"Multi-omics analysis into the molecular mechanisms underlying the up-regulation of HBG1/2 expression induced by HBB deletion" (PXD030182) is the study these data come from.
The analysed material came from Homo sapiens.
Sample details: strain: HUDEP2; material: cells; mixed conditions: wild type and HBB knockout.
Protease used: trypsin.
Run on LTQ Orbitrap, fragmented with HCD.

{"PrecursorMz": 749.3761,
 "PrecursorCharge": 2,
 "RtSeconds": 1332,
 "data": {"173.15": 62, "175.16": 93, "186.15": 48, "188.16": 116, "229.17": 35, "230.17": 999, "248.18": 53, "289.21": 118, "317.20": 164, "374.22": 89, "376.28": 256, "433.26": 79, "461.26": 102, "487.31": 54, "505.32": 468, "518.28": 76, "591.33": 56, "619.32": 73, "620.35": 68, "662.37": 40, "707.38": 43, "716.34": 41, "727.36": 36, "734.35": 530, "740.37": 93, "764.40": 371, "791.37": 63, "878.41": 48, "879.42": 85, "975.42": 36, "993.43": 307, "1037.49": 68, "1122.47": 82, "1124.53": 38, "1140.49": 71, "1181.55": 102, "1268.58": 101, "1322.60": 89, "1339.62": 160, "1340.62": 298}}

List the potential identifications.
(+229.16)-SGSGTDGSDEK(+229.16)
Certainty: high, 99%
Runners-up: none in contention

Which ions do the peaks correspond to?
376.28,y1
505.32,y2
620.35,y3
707.38,y4
764.40,y5
879.42,y6
1037.49,y8
1124.53,y9
1181.55,y10
317.20,b1
374.22,b2
461.26,b3
518.28,b4
619.32,b5
734.35,b6
791.37,b7
878.41,b8
993.43,b9
1122.47,b10
487.31,y2-H2O
716.34,b6-H2O
975.42,b9-H2O
289.21,a1
433.26,a3
591.33,a5
740.37,p-H2O²⁺
230.17,intact tag

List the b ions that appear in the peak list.
b1, b2, b3, b4, b5, b6, b7, b8, b9 and b10.

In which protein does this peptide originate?
YTH domain-containing protein 1 (YTHDC1, Q96MU7), residues 287 to 297.

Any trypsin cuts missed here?
Count: 0.

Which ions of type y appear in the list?
y1, y2, y3, y4, y5, y6, y8, y9 and y10.